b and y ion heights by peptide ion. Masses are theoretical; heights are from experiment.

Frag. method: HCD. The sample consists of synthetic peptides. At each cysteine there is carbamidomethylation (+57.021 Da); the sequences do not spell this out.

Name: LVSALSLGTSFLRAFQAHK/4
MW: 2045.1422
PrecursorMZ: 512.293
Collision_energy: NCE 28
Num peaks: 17
147.113 30 y1
213.160 160 b2
284.172 30 y2
300.192 10 b3
355.209 10 y3
371.229 70 b4
435.907 20 y11^3
485.783 50 y8^2
559.317 140 y9^2
571.345 90 b6
602.833 240 y10^2
653.357 200 y11^2
681.867 999 y12^2
738.410 200 y13^2
781.926 310 y14^2
838.468 90 y15^2
873.986 10 y16^2

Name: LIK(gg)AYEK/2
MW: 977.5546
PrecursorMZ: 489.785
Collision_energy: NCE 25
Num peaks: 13
147.113 80 y1
227.175 190 b2
276.155 40 y2
376.701 60 y5^2
433.243 140 y6^2
439.219 70 y3
469.313 80 b3
510.256 200 y4
540.350 20 b4
703.414 30 b5
752.394 999 y5
832.456 60 b6
865.478 150 y6

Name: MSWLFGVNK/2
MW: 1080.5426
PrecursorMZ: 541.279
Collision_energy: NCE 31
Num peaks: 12
147.113 90 y1
219.080 250 b2
261.156 390 y2
360.224 90 y3
405.159 170 b3
417.246 440 y4
432.242 20 y7^2
518.243 20 b4
564.314 999 y5
677.398 719 y6
863.477 480 y7
950.509 539 y8

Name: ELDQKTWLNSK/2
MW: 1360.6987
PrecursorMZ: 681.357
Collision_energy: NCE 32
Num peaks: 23
147.113 424 y1
234.145 959 y2
243.134 252 b2
348.188 928 y3
358.161 111 b3
438.751 71 y7^2
461.272 596 y4
486.219 81 b4
502.780 232 y8^2
560.293 434 y9^2
614.314 71 b5
616.835 222 y10^2
647.351 555 y5
715.362 131 b6
748.399 999 y6
876.494 484 y7
901.441 61 b7
1004.552 141 y8
1014.525 50 b8
1119.579 343 y9
1128.568 30 b9
1215.600 30 b10
1232.663 20 y10

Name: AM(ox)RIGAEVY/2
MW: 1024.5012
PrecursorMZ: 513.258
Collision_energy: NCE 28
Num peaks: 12
182.081 559 y1
281.150 160 y2
308.665 20 b6^2
373.187 270 b7^2
375.181 30 b3
422.721 110 b8^2
488.265 40 b4
545.286 30 b5
616.324 90 b6
745.366 999 b7
807.436 30 y7
844.435 589 b8

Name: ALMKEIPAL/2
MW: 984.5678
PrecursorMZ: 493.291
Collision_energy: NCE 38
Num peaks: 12
132.102 739 y1
185.128 380 b2
203.139 130 y2
300.192 559 y3
316.169 120 b3
413.276 50 y4
444.264 200 b4
573.307 969 b5
686.391 999 b6
783.443 40 b7
801.454 40 y7
854.480 70 b8

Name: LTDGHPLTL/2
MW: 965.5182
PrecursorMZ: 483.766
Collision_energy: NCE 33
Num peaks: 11
132.102 819 y1
215.139 480 b2
233.150 410 y2
443.286 799 y4
524.246 210 b5
621.299 470 b6
637.367 220 y6
734.383 180 b7
752.394 949 y7
835.431 370 b8
853.441 999 y8

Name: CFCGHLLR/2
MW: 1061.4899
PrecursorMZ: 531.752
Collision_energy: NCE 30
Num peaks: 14
175.119 300 y1
288.203 180 y2
308.106 210 b2
378.203 170 y6^2
401.287 140 y3
451.737 200 y7^2
468.137 90 b3
538.346 120 y4
595.367 509 y5
662.217 70 b5
755.398 999 y6
775.301 80 b6
888.385 20 b7
902.466 160 y7